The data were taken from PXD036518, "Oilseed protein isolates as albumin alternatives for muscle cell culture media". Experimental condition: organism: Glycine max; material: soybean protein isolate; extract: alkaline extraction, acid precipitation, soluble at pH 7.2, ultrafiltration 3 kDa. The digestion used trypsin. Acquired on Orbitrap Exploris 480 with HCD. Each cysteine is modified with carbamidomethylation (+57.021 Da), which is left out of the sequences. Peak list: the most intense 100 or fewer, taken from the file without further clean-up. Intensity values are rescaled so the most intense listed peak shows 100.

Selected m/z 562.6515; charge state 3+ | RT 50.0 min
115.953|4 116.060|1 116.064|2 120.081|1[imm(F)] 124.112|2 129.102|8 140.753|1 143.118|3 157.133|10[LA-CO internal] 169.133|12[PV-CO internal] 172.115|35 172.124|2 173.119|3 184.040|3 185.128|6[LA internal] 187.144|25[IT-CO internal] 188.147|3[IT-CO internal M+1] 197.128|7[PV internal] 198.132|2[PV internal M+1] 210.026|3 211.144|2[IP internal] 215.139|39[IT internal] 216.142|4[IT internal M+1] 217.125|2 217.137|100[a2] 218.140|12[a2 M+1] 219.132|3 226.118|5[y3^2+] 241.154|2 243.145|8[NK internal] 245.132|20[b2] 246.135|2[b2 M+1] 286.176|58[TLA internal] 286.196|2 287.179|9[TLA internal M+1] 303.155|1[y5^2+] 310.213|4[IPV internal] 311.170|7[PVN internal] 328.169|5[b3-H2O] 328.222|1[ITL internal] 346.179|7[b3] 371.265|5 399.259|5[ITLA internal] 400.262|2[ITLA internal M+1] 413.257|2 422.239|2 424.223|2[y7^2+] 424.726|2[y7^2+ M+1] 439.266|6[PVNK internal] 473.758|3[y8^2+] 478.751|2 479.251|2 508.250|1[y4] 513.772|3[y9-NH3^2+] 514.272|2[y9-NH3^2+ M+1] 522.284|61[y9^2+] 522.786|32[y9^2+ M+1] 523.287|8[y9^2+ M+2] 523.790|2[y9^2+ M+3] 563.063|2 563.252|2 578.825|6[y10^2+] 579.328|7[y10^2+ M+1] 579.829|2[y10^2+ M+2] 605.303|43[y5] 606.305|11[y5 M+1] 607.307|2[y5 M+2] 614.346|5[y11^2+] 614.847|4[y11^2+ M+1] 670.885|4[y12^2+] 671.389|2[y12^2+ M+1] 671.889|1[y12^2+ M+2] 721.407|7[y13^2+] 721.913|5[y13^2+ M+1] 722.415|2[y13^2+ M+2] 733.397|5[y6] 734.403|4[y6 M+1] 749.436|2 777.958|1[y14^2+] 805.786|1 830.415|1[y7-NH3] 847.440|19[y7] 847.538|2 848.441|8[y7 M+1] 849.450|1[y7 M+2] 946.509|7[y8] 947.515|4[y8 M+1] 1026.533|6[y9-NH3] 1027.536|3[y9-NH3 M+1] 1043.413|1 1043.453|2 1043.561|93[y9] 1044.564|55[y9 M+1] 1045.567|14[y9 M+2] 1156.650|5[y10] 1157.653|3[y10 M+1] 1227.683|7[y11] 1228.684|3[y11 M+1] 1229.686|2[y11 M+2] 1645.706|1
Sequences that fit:
  MITLAIPVNKPGRFE | 0.99
Formula: C77H128N20O20S | Precursor mass error: -0.5 ppm | Matched intensity: 89% | Bond coverage: 12 of 14 | Cleavage: one end was not made by the enzyme | Order not fixed by the main ion series: R13-E15